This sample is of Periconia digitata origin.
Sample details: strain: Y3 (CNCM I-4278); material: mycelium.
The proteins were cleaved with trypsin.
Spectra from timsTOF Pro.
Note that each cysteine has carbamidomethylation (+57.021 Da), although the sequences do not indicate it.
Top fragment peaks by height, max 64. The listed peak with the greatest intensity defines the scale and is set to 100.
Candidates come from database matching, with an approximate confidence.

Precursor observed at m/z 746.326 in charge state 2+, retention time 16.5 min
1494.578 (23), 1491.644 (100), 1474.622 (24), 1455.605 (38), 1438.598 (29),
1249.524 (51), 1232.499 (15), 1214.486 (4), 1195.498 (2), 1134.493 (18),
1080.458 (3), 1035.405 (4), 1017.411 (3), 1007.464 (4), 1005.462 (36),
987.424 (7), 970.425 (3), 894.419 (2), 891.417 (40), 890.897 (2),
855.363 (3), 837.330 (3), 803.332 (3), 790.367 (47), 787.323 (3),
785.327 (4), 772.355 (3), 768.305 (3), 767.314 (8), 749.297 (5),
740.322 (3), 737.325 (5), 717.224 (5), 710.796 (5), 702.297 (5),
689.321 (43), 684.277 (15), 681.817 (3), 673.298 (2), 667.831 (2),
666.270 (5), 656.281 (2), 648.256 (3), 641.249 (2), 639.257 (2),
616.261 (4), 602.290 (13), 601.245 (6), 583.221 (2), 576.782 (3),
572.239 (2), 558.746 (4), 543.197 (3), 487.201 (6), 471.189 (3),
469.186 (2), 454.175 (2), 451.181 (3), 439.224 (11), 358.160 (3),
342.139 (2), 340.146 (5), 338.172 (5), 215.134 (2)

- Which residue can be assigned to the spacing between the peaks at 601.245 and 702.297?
  The observed gap, 101.052, agrees with the residue mass of threonine (T), 101.048.

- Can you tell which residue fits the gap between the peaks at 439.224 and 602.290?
  The match is tyrosine (Y): gap 163.066, residue mass 163.063.

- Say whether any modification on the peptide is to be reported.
  No, there is none to report.

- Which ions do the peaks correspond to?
  1491.644	prec
1249.524	y10
790.367	y6
689.321	y5
891.417	y7
1005.462	y8
1134.493	y9
1232.499	y10-NH3
684.277	b6-H2O
602.290	y4
439.224	y3
487.201	b4
601.245	b5
340.146	b3-H2O
737.325	prec-H2O(2+)
702.297	b6
558.746	y9-H2O(2+)
785.327	b7-H2O
616.261	y10-H2O(2+)
1035.405	b9-H2O
772.355	y6-H2O
803.332	b7
681.817	y11(2+)
358.160	b3
673.298	y11-NH3(2+)
215.134	a2
469.186	b4-H2O

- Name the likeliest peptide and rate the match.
  EIDENTTSYTYR
Probability: 99%
Other candidates: none found

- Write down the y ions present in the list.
  y3, y4, y5, y6, y7, y8, y9, y10 and y11.